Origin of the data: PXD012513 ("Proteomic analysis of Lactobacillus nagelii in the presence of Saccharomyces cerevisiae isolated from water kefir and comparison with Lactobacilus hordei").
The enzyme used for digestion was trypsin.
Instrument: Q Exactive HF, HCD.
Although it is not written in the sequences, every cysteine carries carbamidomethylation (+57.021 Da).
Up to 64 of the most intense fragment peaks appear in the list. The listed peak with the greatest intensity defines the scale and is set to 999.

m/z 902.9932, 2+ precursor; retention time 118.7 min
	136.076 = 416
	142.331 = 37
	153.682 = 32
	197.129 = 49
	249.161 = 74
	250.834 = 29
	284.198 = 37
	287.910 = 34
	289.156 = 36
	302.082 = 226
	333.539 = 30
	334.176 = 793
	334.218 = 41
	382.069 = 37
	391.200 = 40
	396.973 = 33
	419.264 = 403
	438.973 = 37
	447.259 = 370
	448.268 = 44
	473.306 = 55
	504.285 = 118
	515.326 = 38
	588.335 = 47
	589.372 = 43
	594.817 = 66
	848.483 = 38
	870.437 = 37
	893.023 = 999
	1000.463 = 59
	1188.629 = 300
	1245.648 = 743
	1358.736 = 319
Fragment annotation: 473.306 y_4, 588.335 y_5 +D, 848.483 y_7 +FI, 1188.629 y_10 +PQD, 594.817 y_10 2+, 1245.648 y_11 +G, 1358.736 y_12 +L, 334.176 b_3 +IGY, 447.259 b_4 +I, 419.264 a_4, 284.198 int ILG, 136.076 Y immonium
Leading candidate: IGYILGPQDFIDQVVK [0.90]
Chemical formula: C85H133N19O24 | Mass error: -2.9 ppm | Intensity explained: 63% | Backbone bonds with an ion: 7 of 15 | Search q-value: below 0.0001 | Neutral mass: 1803.972 Da